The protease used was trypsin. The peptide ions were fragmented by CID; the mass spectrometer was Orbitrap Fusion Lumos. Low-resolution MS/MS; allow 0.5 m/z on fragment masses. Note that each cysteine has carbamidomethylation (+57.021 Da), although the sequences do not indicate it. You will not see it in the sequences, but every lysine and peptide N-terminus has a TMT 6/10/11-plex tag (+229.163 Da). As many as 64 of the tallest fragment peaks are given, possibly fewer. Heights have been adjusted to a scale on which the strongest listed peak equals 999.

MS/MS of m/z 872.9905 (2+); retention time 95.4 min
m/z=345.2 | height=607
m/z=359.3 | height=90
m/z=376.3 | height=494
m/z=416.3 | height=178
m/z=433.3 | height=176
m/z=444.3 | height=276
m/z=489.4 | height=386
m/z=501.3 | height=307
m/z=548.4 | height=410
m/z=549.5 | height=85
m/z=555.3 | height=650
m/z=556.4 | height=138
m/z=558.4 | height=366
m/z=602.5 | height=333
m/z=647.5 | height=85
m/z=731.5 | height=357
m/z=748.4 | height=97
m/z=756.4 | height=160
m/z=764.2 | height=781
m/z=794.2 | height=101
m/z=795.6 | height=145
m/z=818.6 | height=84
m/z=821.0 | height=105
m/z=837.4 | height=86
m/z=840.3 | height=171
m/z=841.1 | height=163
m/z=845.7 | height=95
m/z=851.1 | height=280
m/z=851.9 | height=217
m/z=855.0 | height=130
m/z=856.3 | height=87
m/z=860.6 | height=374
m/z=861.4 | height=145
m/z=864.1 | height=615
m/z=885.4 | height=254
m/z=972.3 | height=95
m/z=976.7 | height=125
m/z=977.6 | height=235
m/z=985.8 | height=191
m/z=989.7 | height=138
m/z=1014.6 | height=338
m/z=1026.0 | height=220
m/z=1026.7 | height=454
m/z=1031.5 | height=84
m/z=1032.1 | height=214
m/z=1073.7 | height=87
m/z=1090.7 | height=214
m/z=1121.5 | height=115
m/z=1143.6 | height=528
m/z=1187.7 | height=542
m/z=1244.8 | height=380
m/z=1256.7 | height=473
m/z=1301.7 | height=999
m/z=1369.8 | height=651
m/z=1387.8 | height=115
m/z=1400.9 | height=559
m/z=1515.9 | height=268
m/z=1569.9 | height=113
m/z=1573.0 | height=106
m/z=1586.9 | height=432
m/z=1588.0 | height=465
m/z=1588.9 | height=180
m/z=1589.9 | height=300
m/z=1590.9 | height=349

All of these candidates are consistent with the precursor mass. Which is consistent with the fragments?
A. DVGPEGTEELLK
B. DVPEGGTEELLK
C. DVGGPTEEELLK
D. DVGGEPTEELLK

Answer C: DVGGPTEEELLK. For the b and y ions, the match counts are 16 for A, 14 for B, 21 for C and 18 for D.

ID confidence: 99%
Peak assignments:
1301.7 → y10
1369.8 → b11
864.1 → precursor-H2O++
345.2 → b1
1400.9 → y11
1187.7 → y8
1143.6 → b9
376.3 → y1
1256.7 → b10
489.4 → y2
1244.8 → y9
860.6 → y5
558.4 → b4
731.5 → y4
1014.6 → b8
602.5 → y3
501.3 → b3
444.3 → b2
885.4 → b7
1090.7 → y7
416.3 → a2
756.4 → b6
989.7 → y6
359.3 → y1-NH3
1073.7 → y7-NH3